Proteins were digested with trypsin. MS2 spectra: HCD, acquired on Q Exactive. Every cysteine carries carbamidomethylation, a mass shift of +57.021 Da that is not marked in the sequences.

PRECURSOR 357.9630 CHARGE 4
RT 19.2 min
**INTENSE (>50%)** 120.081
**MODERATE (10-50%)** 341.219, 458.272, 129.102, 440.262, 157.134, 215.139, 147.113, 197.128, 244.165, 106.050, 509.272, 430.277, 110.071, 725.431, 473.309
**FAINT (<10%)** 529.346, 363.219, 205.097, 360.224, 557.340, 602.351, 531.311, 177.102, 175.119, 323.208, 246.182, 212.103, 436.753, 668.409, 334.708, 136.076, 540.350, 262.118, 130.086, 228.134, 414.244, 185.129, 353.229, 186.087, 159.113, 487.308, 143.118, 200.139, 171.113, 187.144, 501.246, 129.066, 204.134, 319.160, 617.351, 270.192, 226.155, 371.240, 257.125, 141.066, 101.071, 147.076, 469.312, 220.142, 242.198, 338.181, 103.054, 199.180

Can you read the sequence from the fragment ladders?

Precursor m/z = 357.9630, charge = 4+, neutral mass = 1427.823 Da.

y series read C-terminus first; origin at water plus a proton (19.018):
y1 147.113: +128.095 = K
y2 244.165: +97.052 = P
y3 341.219: +97.054 = P
y4 469.312: +128.093 = K
y5 540.350: +71.038 = A
y ion 668.409: +128.059 = perhaps Q, or A + G (order unknown)
y ion 725.431: +57.022 = G
Subtract the last y ion from the whole peptide (MH+): 703.40 = a stretch of undetermined residues

Series: b; read from: N-terminus; start: a proton (1.007):
b2 270.192: +269.185 = perhaps L/I + R (order unknown)
b3 371.240: +101.048 = T
b4 458.272: +87.032 = S
b5 557.340: +99.068 = V

Across the two ladders, b 557.340 to the complement of y 725.431: 147.07 = F

These singly charged ions give only part of the sequence: (269.185 Da)TSVFG(128.059 Da)AKPPK.

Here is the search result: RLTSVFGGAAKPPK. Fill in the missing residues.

269.185 = RL (calculated 269.185)
128.059 = GA (calculated 128.059)
Whole peptide: calculated 1427.825 Da, measured 1427.823.

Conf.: 0.99
Fragment annotation:
101.071,internal-GA-CO
120.081,imm. F
129.066,internal-GA
129.102,y1-H2O
130.086,y1-NH3
147.113,y1
171.113,y3++
177.102,internal-FG-CO
186.087,internal-GGA
187.144,internal-LT-CO
197.128,internal-LT-H2O
200.139,internal-AK
205.097,internal-FG
215.139,internal-LT
226.155,y2-H2O
242.198,a2
244.165,y2
257.125,internal-GGAA
262.118,internal-FGG
270.192,b2
323.208,y3-H2O
334.708,y7++
341.219,y3
353.229,b3-H2O
363.219,y8++
371.240,b3
430.277,a4
436.753,y9++
440.262,b4-H2O
458.272,b4
469.312,y4
529.346,a5
540.350,y5
557.340,b5
668.409,y7
725.431,y8